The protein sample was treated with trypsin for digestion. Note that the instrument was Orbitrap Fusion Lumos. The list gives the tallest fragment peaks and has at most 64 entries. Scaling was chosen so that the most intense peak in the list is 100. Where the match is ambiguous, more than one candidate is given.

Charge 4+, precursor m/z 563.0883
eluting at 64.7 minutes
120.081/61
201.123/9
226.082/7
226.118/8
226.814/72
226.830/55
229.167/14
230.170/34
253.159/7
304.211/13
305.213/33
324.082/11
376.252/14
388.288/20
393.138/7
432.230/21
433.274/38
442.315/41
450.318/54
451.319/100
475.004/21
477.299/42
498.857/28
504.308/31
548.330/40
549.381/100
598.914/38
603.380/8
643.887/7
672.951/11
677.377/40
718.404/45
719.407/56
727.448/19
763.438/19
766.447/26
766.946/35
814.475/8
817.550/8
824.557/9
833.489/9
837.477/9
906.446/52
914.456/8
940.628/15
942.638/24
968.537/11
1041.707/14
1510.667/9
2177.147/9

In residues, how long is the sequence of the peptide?
The peptide has 12 residues.

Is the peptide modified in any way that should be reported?
Yep: a TMTpro tag on the N-terminus, a TMTpro tag on K11 and a TMTpro tag on K12.

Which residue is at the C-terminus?
K, that is, lysine.

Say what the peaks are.
ion	m/z
y1 +K[TMTpro]	451.32
y2++ +K[TMTpro]	442.32
y3++ +L	498.86
y4++ +T	549.38
y5++ +V	598.91
b2 +[TMTpro]-TA	477.30
b3 +A	548.33
b4 +E	677.38
b6 +ND	906.45
immonium F	120.08
whole tag	305.21

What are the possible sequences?
- [TMTpro]-TAAENDFVTLK[TMTpro]K[TMTpro] (prob. 0.98)